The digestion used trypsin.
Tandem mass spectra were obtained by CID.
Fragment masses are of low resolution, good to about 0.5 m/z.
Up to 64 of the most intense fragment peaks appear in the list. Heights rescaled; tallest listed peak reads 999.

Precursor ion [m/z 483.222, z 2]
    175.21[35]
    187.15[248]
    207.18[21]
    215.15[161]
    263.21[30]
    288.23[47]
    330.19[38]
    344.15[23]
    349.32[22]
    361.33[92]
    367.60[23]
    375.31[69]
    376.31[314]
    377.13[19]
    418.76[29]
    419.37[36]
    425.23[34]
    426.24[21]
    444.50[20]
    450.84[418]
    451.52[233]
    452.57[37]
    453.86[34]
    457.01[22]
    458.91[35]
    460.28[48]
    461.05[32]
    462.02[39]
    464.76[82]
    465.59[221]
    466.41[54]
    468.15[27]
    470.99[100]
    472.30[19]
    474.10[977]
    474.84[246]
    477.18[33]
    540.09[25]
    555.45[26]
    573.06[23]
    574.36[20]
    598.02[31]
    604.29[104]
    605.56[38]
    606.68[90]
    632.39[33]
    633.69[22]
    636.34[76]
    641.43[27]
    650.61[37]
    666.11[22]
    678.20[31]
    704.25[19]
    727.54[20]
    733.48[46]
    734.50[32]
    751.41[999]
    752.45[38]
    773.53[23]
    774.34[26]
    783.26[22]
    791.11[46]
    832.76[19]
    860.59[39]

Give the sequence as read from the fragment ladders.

The neutral mass of the precursor (m/z 483.222, 2+) is 964.429 Da.

The y series goes from the C-terminus, and its starting value is water plus a proton (19.018):
y1 175.21: +156.19 = R
y2 288.23: +113.02 = L/I
y3 375.31: +87.08 = S
y5 636.34: +261.03 = maybe F + N, or M(+15.99) + N; order not shown
y6 751.41: +115.07 = D
Delta (MH+ - last y): 214.03 = maybe D + V, or L/I + T; order not shown

b ladder, read from the N-terminal end, beginning with a proton (1.007):
b2 215.15: +214.14 = maybe D + V, or L/I + T; order not shown
b3 330.19: +115.04 = D
b4 477.18: +146.99 = tentatively F, or M(+15.99)
b6 678.20: +201.02 = maybe N + S; order not shown
Last b -> MH+ - H2O (whole peptide): 269.23 = maybe L/I + R; order not shown

The complement of y 375.31 lies 113.95 from b 477.18: N

Partial sequence: <214.14>D<146.99>NSLR. L = Leu or Ile.

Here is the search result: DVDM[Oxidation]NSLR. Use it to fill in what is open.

The gap of 214.14 is DV, calculated 214.095.
The gap of 146.99 is M[Oxidation], calculated 147.035.
Whole peptide: calculated 964.428 Da, measured 964.429.

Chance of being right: 99%
Peaks accounted for: y1 175.21 | a2 187.15 | b2 215.15 | y2 288.23 | b3 330.19 | y3 375.31 | y6++ 376.31 | y4-NH3 472.30 | parent-H2O++ 474.10 | b4 477.18 | y5 636.34 | b6 678.20 | y6 751.41 | y6 13C 752.45 | b7-NH3 774.34